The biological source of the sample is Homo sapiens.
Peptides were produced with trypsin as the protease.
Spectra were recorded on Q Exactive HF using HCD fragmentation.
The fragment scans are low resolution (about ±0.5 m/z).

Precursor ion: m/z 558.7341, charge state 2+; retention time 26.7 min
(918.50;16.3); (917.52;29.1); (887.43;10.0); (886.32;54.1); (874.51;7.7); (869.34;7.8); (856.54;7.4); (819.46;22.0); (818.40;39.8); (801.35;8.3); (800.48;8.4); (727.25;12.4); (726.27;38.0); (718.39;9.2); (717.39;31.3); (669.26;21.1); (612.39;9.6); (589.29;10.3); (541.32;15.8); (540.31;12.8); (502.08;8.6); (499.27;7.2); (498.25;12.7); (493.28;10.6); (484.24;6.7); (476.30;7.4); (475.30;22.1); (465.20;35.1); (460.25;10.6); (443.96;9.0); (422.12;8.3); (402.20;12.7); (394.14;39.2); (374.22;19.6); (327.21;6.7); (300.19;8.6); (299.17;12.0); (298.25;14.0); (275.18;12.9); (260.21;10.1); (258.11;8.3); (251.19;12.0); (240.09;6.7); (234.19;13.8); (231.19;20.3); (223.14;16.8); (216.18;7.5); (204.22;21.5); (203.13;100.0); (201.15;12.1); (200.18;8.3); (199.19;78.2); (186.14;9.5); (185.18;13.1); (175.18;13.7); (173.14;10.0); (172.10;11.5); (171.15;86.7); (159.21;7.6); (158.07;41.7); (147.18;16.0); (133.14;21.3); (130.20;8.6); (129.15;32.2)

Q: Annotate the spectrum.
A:
y1-18 129.15
y1 147.18
a2 203.13
y2-18 216.18
b2 231.19
y2 234.19
y3 394.14
y4 465.20
y9-18^2+ 484.24
y9^2+ 493.28
y5 612.39
y6 669.26
y7 726.27
y7 isotope 727.25
y8-17 869.34
y8 886.32
y8 isotope 887.43

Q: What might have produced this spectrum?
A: MVC[Carbamidomethyl]GGFAC[Carbamidomethyl]SK
Posterior probability: 99%

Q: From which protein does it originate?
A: Tetraspanin-13 (TSPAN13, O95857), residues 1 to 10 (other genes whose proteins hold it: 1).

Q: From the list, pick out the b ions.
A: b2.

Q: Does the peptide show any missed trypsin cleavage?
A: None present.